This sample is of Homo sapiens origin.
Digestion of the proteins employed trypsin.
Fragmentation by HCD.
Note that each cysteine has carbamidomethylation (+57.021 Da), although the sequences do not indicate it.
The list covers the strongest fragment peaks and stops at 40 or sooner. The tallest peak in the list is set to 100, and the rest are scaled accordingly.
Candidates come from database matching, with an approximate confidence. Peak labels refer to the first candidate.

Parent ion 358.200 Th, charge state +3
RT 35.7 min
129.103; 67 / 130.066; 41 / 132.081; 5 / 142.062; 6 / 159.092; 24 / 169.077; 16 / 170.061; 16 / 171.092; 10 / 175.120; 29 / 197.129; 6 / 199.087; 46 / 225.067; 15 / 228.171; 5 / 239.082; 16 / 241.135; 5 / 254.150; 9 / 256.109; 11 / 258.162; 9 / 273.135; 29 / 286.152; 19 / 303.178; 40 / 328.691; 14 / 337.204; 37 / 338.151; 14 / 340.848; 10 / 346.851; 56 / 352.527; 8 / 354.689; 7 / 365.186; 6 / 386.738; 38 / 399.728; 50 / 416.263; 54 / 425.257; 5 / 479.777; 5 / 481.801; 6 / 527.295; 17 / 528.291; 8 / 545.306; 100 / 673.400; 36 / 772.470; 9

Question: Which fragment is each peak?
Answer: y1 = 175.120, y2 = 303.178, y3 = 416.263, y4 = 545.306, y5 = 673.400, y5^2 = 337.204, y6 = 772.470, y6^2 = 386.738, y6^3 = 258.162, y7^2 = 479.777, b4 = 528.291, y2-17 = 286.152, y4-18 = 527.295, y5-17^2 = 328.691, a2 = 273.135, prec-17^3 = 352.527, VK internal = 228.171, imm W = 159.092

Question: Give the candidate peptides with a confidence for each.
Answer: NWVKELQR
Confidence: 0.90